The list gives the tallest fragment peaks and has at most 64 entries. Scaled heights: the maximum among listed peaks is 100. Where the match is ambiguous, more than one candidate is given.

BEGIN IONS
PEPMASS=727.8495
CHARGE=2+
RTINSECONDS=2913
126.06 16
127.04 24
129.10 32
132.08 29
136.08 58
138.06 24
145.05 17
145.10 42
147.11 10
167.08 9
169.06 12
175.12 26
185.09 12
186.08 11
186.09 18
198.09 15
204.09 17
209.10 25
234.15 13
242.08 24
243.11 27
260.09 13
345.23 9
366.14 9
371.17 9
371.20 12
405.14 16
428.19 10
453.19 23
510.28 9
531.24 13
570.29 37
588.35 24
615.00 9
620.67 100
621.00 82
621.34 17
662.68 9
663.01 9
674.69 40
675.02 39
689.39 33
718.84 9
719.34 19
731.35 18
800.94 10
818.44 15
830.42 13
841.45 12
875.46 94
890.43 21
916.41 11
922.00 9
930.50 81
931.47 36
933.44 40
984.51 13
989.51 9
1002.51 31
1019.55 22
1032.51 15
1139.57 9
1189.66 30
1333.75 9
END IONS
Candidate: WEHATVTVC(+57.02)HSK (0.99)
Modified residues: carbamidomethylation on C9
Monoisotopic mass: 1453.6772 Da
Precursor error: +5.0 ppm
Bonds covered: 9 of 11
Observed mass: 1453.684 Da
Order not fixed by the main ion series: W1-E2, T7-V8
Interpreted peaks: 129.10 is y1-H2O; 147.11 is y1; 234.15 is y2; 371.20 is y3; 453.19 is b3; 531.24 is y4; 570.29 is y10²⁺; 718.84 is parent-H2O²⁺; 719.34 is parent-NH3²⁺; 731.35 is y6; 830.42 is y7; 931.47 is y8; 1002.51 is y9; 1139.57 is y10

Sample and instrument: Sample organism: Bombyx mori. Recorded for this sample: extract: HILIC glycopeptide enrichment, trypsin in-solution digest. Peptides were produced with trypsin as the protease. Instrument: Q Exactive HF (fragmentation by HCD).